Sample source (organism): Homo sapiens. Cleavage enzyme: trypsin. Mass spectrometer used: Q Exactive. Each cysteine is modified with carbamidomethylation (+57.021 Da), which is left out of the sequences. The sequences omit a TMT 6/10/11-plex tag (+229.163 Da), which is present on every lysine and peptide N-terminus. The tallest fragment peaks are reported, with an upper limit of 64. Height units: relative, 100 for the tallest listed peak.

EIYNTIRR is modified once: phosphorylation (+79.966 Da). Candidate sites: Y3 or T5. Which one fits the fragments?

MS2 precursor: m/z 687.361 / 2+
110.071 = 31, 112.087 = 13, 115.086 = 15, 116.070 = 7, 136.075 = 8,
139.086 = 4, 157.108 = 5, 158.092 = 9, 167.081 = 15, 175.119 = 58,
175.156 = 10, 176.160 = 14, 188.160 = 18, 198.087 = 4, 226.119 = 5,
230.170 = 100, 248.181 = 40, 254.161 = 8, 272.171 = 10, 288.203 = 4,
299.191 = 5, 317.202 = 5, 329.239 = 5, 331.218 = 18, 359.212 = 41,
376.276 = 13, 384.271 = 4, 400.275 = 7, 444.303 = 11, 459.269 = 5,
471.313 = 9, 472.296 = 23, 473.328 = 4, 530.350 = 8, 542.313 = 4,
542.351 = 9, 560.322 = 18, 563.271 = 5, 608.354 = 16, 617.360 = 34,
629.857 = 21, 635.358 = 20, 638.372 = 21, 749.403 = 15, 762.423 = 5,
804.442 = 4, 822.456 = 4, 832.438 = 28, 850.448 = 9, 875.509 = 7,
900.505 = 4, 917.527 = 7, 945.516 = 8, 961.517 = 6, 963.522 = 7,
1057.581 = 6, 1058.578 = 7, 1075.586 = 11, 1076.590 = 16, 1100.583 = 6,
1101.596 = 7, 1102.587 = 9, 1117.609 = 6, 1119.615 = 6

A fit to b3 at 635.358 and b4 at 749.403 is obtained with T5 and not with Y3. It is on T5, making the peptide EIYNT(ph)IRR.

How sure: high, 99%
Fragment assignments: 230.170 tag ion, 175.119 y1, 359.212 b1, 832.438 b5-H3PO4, 472.296 b2, 638.372 prec-H3PO4²⁺, 635.358 b3, 331.218 y2, 749.403 b4, 112.087 Imm-R-NH3, 444.303 y3, 158.092 y1-NH3, 136.075 Imm-Y, 945.516 b6-H3PO4, 917.527 y7-H3PO4, 459.269 y7-H3PO4²⁺, 157.108 y1-H2O, 804.442 y6-H3PO4